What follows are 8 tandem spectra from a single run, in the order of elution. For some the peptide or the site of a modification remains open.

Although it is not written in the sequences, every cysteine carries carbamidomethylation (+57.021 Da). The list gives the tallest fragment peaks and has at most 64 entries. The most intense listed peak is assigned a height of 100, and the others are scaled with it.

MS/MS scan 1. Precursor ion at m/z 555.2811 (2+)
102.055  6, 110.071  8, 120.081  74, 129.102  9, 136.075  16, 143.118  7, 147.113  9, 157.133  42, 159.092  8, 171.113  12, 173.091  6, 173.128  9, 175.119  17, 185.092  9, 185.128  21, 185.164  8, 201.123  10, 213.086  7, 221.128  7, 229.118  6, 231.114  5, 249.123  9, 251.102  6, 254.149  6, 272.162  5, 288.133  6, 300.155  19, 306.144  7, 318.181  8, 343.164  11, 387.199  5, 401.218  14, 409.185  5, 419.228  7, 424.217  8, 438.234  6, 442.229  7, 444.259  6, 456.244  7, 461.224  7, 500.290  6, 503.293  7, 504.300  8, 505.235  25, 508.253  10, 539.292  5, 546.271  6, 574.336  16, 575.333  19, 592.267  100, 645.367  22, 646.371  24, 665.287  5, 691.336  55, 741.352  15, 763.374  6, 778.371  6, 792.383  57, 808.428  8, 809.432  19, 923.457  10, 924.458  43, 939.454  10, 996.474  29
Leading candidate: LGFTVSGSGER (99%)
Ions assigned:
102.055  6 (Imm-E), 110.071  8 (unassigned), 120.081  74 (Imm-F), 129.102  9 (unassigned), 136.075  16 (unassigned), 143.118  7 (a2), 147.113  9 (unassigned), 157.133  42 (unassigned), 159.092  8 (unassigned), 171.113  12 (b2), 173.091  6 (unassigned), 173.128  9 (int TV-CO), 175.119  17 (y1), 185.092  9 (unassigned), 185.128  21 (unassigned), 185.164  8 (unassigned), 201.123  10 (int TV), 213.086  7 (unassigned), 221.128  7 (int FT-CO), 229.118  6 (unassigned), 231.114  5 (int FT-H2O), 249.123  9 (int FT), 251.102  6 (unassigned), 254.149  6 (unassigned), 272.162  5 (unassigned), 288.133  6 (int GFT-H2O), 300.155  19 (unassigned), 306.144  7 (int GFT), 318.181  8 (b3), 343.164  11 (unassigned), 387.199  5 (unassigned), 401.218  14 (b4-H2O), 409.185  5 (unassigned), 419.228  7 (b4), 424.217  8 (unassigned), 438.234  6 (unassigned), 442.229  7 (unassigned), 444.259  6 (unassigned), 456.244  7 (unassigned), 461.224  7 (y9-H2O 2+), 500.290  6 (b5-H2O), 503.293  7 (unassigned), 504.300  8 (unassigned), 505.235  25 (y5), 508.253  10 (unassigned), 539.292  5 (unassigned), 546.271  6 (parent-H2O 2+), 574.336  16 (unassigned), 575.333  19 (unassigned), 592.267  100 (y6), 645.367  22 (unassigned), 646.371  24 (unassigned), 665.287  5 (unassigned), 691.336  55 (y7), 741.352  15 (unassigned), 763.374  6 (unassigned), 778.371  6 (unassigned), 792.383  57 (y8), 808.428  8 (unassigned), 809.432  19 (unassigned), 923.457  10 (unassigned), 924.458  43 (unassigned), 939.454  10 (y9), 996.474  29 (y10)
Likely interfering peptide: ALDYAAATGVR, charge 2, m/z 554.29; its peaks: b2 185.128, b3 300.155, y5 503.293, y7 645.367, y8 808.428, y9 923.457

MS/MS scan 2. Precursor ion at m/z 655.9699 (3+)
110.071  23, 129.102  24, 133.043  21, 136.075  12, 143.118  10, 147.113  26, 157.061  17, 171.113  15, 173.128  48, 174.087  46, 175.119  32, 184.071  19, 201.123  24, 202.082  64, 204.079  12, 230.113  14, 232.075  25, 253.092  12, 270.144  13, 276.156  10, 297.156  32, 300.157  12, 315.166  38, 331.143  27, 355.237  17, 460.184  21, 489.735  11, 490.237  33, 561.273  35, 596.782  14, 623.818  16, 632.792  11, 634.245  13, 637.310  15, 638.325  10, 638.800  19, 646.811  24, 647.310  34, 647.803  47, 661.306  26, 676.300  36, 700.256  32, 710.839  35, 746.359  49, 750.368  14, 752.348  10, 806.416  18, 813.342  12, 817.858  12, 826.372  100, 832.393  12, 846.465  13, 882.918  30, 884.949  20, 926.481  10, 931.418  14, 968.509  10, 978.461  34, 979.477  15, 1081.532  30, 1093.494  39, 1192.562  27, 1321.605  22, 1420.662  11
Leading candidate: NSICAVEVDGDTCRLEK (99%)
Ions assigned:
110.071  23 (unassigned), 129.102  24 (y1-H2O), 133.043  21 (Imm-C(cam)), 136.075  12 (unassigned), 143.118  10 (int AV-CO), 147.113  26 (y1), 157.061  17 (unassigned), 171.113  15 (int AV), 173.128  48 (int SI-CO), 174.087  46 (a2), 175.119  32 (unassigned), 184.071  19 (b2-H2O), 201.123  24 (int SI), 202.082  64 (b2), 204.079  12 (int CA-CO), 230.113  14 (unassigned), 232.075  25 (int CA), 253.092  12 (unassigned), 270.144  13 (unassigned), 276.156  10 (y2), 297.156  32 (b3-H2O), 300.157  12 (int AVE), 315.166  38 (b3), 331.143  27 (int CAV), 355.237  17 (unassigned), 460.184  21 (int CAVE), 489.735  11 (y8 2+), 490.237  33 (unassigned), 561.273  35 (unassigned), 596.782  14 (y10 2+), 623.818  16 (unassigned), 632.792  11 (unassigned), 634.245  13 (unassigned), 637.310  15 (unassigned), 638.325  10 (unassigned), 638.800  19 (unassigned), 646.811  24 (unassigned), 647.310  34 (unassigned), 647.803  47 (unassigned), 661.306  26 (y11 2+), 676.300  36 (unassigned), 700.256  32 (unassigned), 710.839  35 (y12 2+), 746.359  49 (y13 2+), 750.368  14 (unassigned), 752.348  10 (unassigned), 806.416  18 (y6), 813.342  12 (unassigned), 817.858  12 (y14-NH3 2+), 826.372  100 (y14 2+), 832.393  12 (unassigned), 846.465  13 (unassigned), 882.918  30 (y15 2+), 884.949  20 (unassigned), 926.481  10 (unassigned), 931.418  14 (unassigned), 968.509  10 (unassigned), 978.461  34 (y8), 979.477  15 (unassigned), 1081.532  30 (unassigned), 1093.494  39 (y9), 1192.562  27 (y10), 1321.605  22 (y11), 1420.662  11 (y12)

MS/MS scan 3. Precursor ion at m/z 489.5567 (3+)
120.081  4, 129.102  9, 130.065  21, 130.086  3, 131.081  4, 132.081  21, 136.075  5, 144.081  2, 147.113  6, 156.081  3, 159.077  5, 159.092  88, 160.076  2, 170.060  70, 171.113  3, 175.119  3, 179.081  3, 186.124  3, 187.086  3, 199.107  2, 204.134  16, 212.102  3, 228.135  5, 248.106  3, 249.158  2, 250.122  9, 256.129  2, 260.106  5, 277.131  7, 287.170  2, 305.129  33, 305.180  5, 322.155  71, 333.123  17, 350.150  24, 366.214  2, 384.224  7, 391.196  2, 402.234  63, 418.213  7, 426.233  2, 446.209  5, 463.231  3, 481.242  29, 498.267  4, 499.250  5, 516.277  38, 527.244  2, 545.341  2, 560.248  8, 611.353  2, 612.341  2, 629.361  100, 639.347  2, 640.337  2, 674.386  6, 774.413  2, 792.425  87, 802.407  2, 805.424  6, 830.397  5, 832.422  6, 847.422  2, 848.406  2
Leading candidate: TGDDSWMEEIKR (80%)
Ions assigned:
120.081  4 (unassigned), 129.102  9 (unassigned), 130.065  21 (unassigned), 130.086  3 (unassigned), 131.081  4 (a2), 132.081  21 (unassigned), 136.075  5 (unassigned), 144.081  2 (unassigned), 147.113  6 (unassigned), 156.081  3 (unassigned), 159.077  5 (b2), 159.092  88 (Imm-W), 160.076  2 (unassigned), 170.060  70 (unassigned), 171.113  3 (unassigned), 175.119  3 (y1), 179.081  3 (unassigned), 186.124  3 (unassigned), 187.086  3 (unassigned), 199.107  2 (unassigned), 204.134  16 (unassigned), 212.102  3 (unassigned), 228.135  5 (unassigned), 248.106  3 (unassigned), 249.158  2 (unassigned), 250.122  9 (unassigned), 256.129  2 (unassigned), 260.106  5 (unassigned), 277.131  7 (unassigned), 287.170  2 (unassigned), 305.129  33 (unassigned), 305.180  5 (unassigned), 322.155  71 (unassigned), 333.123  17 (unassigned), 350.150  24 (unassigned), 366.214  2 (unassigned), 384.224  7 (unassigned), 391.196  2 (unassigned), 402.234  63 (unassigned), 418.213  7 (unassigned), 426.233  2 (unassigned), 446.209  5 (unassigned), 463.231  3 (unassigned), 481.242  29 (unassigned), 498.267  4 (unassigned), 499.250  5 (unassigned), 516.277  38 (unassigned), 527.244  2 (unassigned), 545.341  2 (y4), 560.248  8 (unassigned), 611.353  2 (unassigned), 612.341  2 (unassigned), 629.361  100 (unassigned), 639.347  2 (unassigned), 640.337  2 (unassigned), 674.386  6 (y5), 774.413  2 (unassigned), 792.425  87 (unassigned), 802.407  2 (unassigned), 805.424  6 (y6), 830.397  5 (unassigned), 832.422  6 (unassigned), 847.422  2 (unassigned), 848.406  2 (unassigned)
Likely interfering peptide: WYINPTGK, charge 2, m/z 489.76; its peaks: y1 147.113, y2 204.134, y3 305.180, b2 350.150, y4 402.234, y5 516.277, y6 629.361, y7 792.425

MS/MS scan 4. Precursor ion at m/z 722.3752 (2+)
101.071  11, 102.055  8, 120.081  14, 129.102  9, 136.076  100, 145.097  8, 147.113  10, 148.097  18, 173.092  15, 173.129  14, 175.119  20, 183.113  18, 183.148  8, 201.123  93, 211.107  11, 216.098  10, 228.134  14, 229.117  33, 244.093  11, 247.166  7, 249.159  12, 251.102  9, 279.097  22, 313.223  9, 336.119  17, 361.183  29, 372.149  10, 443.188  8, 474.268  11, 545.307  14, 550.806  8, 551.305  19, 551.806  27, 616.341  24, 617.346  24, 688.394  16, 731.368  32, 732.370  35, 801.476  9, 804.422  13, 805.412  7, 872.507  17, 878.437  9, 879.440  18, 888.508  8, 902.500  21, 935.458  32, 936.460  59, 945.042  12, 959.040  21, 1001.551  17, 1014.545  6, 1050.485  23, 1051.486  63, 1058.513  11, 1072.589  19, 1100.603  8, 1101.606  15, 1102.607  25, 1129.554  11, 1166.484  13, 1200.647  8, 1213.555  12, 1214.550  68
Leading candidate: NEQAEAIAEELVK (90%)
Ions assigned:
101.071  11 (Imm-Q), 102.055  8 (Imm-E), 120.081  14 (unassigned), 129.102  9 (y1-H2O), 136.076  100 (unassigned), 145.097  8 (unassigned), 147.113  10 (y1), 148.097  18 (unassigned), 173.092  15 (unassigned), 173.129  14 (unassigned), 175.119  20 (unassigned), 183.113  18 (unassigned), 183.148  8 (unassigned), 201.123  93 (unassigned), 211.107  11 (unassigned), 216.098  10 (a2), 228.134  14 (unassigned), 229.117  33 (unassigned), 244.093  11 (b2), 247.166  7 (unassigned), 249.159  12 (unassigned), 251.102  9 (unassigned), 279.097  22 (unassigned), 313.223  9 (unassigned), 336.119  17 (unassigned), 361.183  29 (unassigned), 372.149  10 (b3), 443.188  8 (b4), 474.268  11 (unassigned), 545.307  14 (unassigned), 550.806  8 (unassigned), 551.305  19 (unassigned), 551.806  27 (unassigned), 616.341  24 (unassigned), 617.346  24 (y5), 688.394  16 (unassigned), 731.368  32 (unassigned), 732.370  35 (unassigned), 801.476  9 (y7), 804.422  13 (unassigned), 805.412  7 (unassigned), 872.507  17 (y8), 878.437  9 (unassigned), 879.440  18 (unassigned), 888.508  8 (unassigned), 902.500  21 (unassigned), 935.458  32 (unassigned), 936.460  59 (unassigned), 945.042  12 (unassigned), 959.040  21 (unassigned), 1001.551  17 (y9), 1014.545  6 (unassigned), 1050.485  23 (unassigned), 1051.486  63 (unassigned), 1058.513  11 (unassigned), 1072.589  19 (y10), 1100.603  8 (unassigned), 1101.606  15 (unassigned), 1102.607  25 (unassigned), 1129.554  11 (unassigned), 1166.484  13 (unassigned), 1200.647  8 (y11), 1213.555  12 (unassigned), 1214.550  68 (unassigned)
Likely interfering peptide: EVYDGFDAAIGER, charge 2, m/z 721.33; its peaks: y1 175.119, b2 229.117, y3 361.183, y4 474.268, y5 545.307, y6 616.341, y7 731.368, y8 878.437, y9 935.458, y10 1050.485, y11 1213.555

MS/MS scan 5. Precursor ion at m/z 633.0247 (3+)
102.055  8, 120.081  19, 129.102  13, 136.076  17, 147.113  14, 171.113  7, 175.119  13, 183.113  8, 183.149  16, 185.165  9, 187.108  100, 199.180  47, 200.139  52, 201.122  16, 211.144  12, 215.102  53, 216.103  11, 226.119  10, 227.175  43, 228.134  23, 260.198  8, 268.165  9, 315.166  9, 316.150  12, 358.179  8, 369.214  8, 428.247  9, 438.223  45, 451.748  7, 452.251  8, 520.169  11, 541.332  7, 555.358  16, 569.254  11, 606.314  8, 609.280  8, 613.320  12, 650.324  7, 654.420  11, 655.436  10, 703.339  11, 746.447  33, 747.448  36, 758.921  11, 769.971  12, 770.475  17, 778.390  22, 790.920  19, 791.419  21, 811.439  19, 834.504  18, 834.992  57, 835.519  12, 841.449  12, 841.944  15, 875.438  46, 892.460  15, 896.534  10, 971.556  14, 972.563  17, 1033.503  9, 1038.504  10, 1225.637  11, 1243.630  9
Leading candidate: IIISAGVPLGTPGATNM(ox)IR (90%)
Ions assigned:
102.055  8 (unassigned), 120.081  19 (unassigned), 129.102  13 (unassigned), 136.076  17 (unassigned), 147.113  14 (unassigned), 171.113  7 (unassigned), 175.119  13 (y1), 183.113  8 (unassigned), 183.149  16 (unassigned), 185.165  9 (unassigned), 187.108  100 (unassigned), 199.180  47 (a2), 200.139  52 (unassigned), 201.122  16 (unassigned), 211.144  12 (unassigned), 215.102  53 (unassigned), 216.103  11 (unassigned), 226.119  10 (int PGA), 227.175  43 (b2), 228.134  23 (int AGV), 260.198  8 (unassigned), 268.165  9 (int PLG), 315.166  9 (int SAGV), 316.150  12 (unassigned), 358.179  8 (unassigned), 369.214  8 (int PLGT), 428.247  9 (unassigned), 438.223  45 (y8 2+), 451.748  7 (unassigned), 452.251  8 (unassigned), 520.169  11 (unassigned), 541.332  7 (unassigned), 555.358  16 (b6), 569.254  11 (unassigned), 606.314  8 (unassigned), 609.280  8 (unassigned), 613.320  12 (y12-H2O 2+), 650.324  7 (y5), 654.420  11 (b7), 655.436  10 (unassigned), 703.339  11 (unassigned), 746.447  33 (unassigned), 747.448  36 (unassigned), 758.921  11 (unassigned), 769.971  12 (unassigned), 770.475  17 (unassigned), 778.390  22 (y7), 790.920  19 (unassigned), 791.419  21 (unassigned), 811.439  19 (y8-CH4SO), 834.504  18 (unassigned), 834.992  57 (unassigned), 835.519  12 (unassigned), 841.449  12 (unassigned), 841.944  15 (unassigned), 875.438  46 (y8), 892.460  15 (unassigned), 896.534  10 (unassigned), 971.556  14 (unassigned), 972.563  17 (unassigned), 1033.503  9 (y10), 1038.504  10 (unassigned), 1225.637  11 (y12-H2O), 1243.630  9 (y12)

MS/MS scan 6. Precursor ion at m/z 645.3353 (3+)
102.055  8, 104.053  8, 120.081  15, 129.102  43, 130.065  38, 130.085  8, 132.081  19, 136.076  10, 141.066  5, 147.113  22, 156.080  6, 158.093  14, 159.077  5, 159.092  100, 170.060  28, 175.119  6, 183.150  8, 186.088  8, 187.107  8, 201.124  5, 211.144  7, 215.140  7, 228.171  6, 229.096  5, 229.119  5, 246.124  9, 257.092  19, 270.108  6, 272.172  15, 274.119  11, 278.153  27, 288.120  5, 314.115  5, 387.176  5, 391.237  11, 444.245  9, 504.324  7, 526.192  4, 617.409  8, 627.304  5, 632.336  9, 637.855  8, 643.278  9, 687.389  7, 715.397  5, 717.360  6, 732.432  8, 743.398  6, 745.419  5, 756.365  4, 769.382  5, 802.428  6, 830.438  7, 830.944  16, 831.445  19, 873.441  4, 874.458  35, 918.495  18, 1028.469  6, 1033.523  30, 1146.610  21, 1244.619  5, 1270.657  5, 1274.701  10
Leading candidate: WSGTEVKIDGEDLLIMK (99%)
Ions assigned:
102.055  8 (Imm-E), 104.053  8 (Imm-M), 120.081  15 (unassigned), 129.102  43 (y1-H2O), 130.065  38 (unassigned), 130.085  8 (y1-NH3), 132.081  19 (unassigned), 136.076  10 (unassigned), 141.066  5 (int GT-H2O), 147.113  22 (y1), 156.080  6 (unassigned), 158.093  14 (unassigned), 159.077  5 (int GT), 159.092  100 (Imm-W), 170.060  28 (unassigned), 175.119  6 (unassigned), 183.150  8 (unassigned), 186.088  8 (unassigned), 187.107  8 (unassigned), 201.124  5 (int EV-CO), 211.144  7 (unassigned), 215.140  7 (unassigned), 228.171  6 (int VK), 229.096  5 (unassigned), 229.119  5 (int EV), 246.124  9 (a2), 257.092  19 (unassigned), 270.108  6 (int GTE-H2O), 272.172  15 (unassigned), 274.119  11 (b2), 278.153  27 (y2), 288.120  5 (int GTE), 314.115  5 (unassigned), 387.176  5 (unassigned), 391.237  11 (y3), 444.245  9 (unassigned), 504.324  7 (y4), 526.192  4 (unassigned), 617.409  8 (y5), 627.304  5 (unassigned), 632.336  9 (unassigned), 637.855  8 (y11 2+), 643.278  9 (unassigned), 687.389  7 (y12 2+), 715.397  5 (unassigned), 717.360  6 (unassigned), 732.432  8 (y6), 743.398  6 (y13-NH3 2+), 745.419  5 (unassigned), 756.365  4 (unassigned), 769.382  5 (unassigned), 802.428  6 (y14 2+), 830.438  7 (unassigned), 830.944  16 (y15 2+), 831.445  19 (y15 2+ M+1), 873.441  4 (unassigned), 874.458  35 (y16 2+), 918.495  18 (y8), 1028.469  6 (unassigned), 1033.523  30 (y9), 1146.610  21 (y10), 1244.619  5 (unassigned), 1270.657  5 (unassigned), 1274.701  10 (y11)

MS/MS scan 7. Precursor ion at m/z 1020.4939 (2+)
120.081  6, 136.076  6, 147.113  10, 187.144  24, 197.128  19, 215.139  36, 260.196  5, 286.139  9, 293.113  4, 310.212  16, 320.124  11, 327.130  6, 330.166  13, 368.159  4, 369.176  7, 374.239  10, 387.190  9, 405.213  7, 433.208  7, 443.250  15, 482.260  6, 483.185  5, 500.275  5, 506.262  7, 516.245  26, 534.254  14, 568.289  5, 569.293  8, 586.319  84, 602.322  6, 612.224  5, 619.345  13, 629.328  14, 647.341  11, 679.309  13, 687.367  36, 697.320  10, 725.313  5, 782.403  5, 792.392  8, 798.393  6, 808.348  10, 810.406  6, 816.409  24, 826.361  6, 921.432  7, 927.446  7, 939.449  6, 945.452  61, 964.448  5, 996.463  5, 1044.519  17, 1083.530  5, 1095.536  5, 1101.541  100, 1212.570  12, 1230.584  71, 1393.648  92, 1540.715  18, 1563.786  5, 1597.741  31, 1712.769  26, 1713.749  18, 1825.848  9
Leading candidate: ITLDGFYEGVEETPDNIK (99%)
Ions assigned:
120.081  6 (Imm-F), 136.076  6 (Imm-Y), 147.113  10 (y1), 187.144  24 (a2), 197.128  19 (b2-H2O), 215.139  36 (b2), 260.196  5 (y2), 286.139  9 (int LDG), 293.113  4 (int YE), 310.212  16 (b3-H2O), 320.124  11 (int DGF), 327.130  6 (int PDN), 330.166  13 (int TLD), 368.159  4 (int GFY), 369.176  7 (unassigned), 374.239  10 (y3), 387.190  9 (int TLDG), 405.213  7 (unassigned), 433.208  7 (int LDGF), 443.250  15 (b4), 482.260  6 (b5-H2O), 483.185  5 (int DGFY), 500.275  5 (b5), 506.262  7 (unassigned), 516.245  26 (unassigned), 534.254  14 (unassigned), 568.289  5 (unassigned), 569.293  8 (y5-NH3), 586.319  84 (y5), 602.322  6 (unassigned), 612.224  5 (unassigned), 619.345  13 (a6), 629.328  14 (b6-H2O), 647.341  11 (b6), 679.309  13 (unassigned), 687.367  36 (y6), 697.320  10 (unassigned), 725.313  5 (unassigned), 782.403  5 (a7), 792.392  8 (b7-H2O), 798.393  6 (y7-H2O), 808.348  10 (unassigned), 810.406  6 (b7), 816.409  24 (y7), 826.361  6 (unassigned), 921.432  7 (b8-H2O), 927.446  7 (y8-H2O), 939.449  6 (b8), 945.452  61 (y8), 964.448  5 (unassigned), 996.463  5 (b9), 1044.519  17 (y9), 1083.530  5 (y10-H2O), 1095.536  5 (b10), 1101.541  100 (y10), 1212.570  12 (y11-H2O), 1230.584  71 (y11), 1393.648  92 (y12), 1540.715  18 (y13), 1563.786  5 (unassigned), 1597.741  31 (y14), 1712.769  26 (y15), 1713.749  18 (unassigned), 1825.848  9 (y16)

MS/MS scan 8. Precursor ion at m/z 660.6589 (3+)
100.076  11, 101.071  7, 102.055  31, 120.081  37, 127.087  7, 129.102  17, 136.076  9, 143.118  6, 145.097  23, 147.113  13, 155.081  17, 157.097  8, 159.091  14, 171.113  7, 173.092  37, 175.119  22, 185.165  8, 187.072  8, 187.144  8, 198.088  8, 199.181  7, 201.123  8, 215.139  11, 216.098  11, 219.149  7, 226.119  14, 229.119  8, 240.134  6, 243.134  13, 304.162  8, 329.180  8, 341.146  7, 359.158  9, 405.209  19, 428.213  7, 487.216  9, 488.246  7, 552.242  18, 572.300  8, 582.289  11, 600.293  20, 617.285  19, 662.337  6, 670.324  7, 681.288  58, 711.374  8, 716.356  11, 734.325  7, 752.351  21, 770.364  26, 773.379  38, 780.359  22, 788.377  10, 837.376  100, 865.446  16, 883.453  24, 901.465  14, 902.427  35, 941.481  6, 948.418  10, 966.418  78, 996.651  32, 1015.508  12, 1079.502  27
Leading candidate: ATADAGLSTLIEGVEM(ox)TER (99%)
Ions assigned:
100.076  11 (unassigned), 101.071  7 (unassigned), 102.055  31 (Imm-E), 120.081  37 (unassigned), 127.087  7 (unassigned), 129.102  17 (int GV-CO), 136.076  9 (unassigned), 143.118  6 (int GL-CO), 145.097  23 (a2), 147.113  13 (unassigned), 155.081  17 (b2-H2O), 157.097  8 (int GV), 159.091  14 (unassigned), 171.113  7 (int GL), 173.092  37 (b2), 175.119  22 (y1), 185.165  8 (unassigned), 187.072  8 (int AD), 187.144  8 (int TL-CO), 198.088  8 (unassigned), 199.181  7 (unassigned), 201.123  8 (int LS), 215.139  11 (int TL), 216.098  11 (unassigned), 219.149  7 (unassigned), 226.119  14 (b3-H2O), 229.119  8 (int VE), 240.134  6 (unassigned), 243.134  13 (int IE), 304.162  8 (y2), 329.180  8 (int AGLS), 341.146  7 (y5 2+), 359.158  9 (b4), 405.209  19 (y3), 428.213  7 (unassigned), 487.216  9 (b6), 488.246  7 (y4-CH4SO), 552.242  18 (y4), 572.300  8 (a7), 582.289  11 (b7-H2O), 600.293  20 (b7), 617.285  19 (y5-CH4SO), 662.337  6 (unassigned), 670.324  7 (unassigned), 681.288  58 (y5), 711.374  8 (unassigned), 716.356  11 (y6-CH4SO), 734.325  7 (unassigned), 752.351  21 (unassigned), 770.364  26 (b9-H2O), 773.379  38 (y7-CH4SO), 780.359  22 (y6), 788.377  10 (b9), 837.376  100 (y7), 865.446  16 (unassigned), 883.453  24 (b10-H2O), 901.465  14 (b10), 902.427  35 (y8-CH4SO), 941.481  6 (unassigned), 948.418  10 (y8-H2O), 966.418  78 (y8), 996.651  32 (unassigned), 1015.508  12 (y9-CH4SO), 1079.502  27 (y9)

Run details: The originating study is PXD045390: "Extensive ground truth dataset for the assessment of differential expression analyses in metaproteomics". The sample was digested using trypsin. The instrument was Orbitrap Exploris 480, and the fragmentation method was HCD.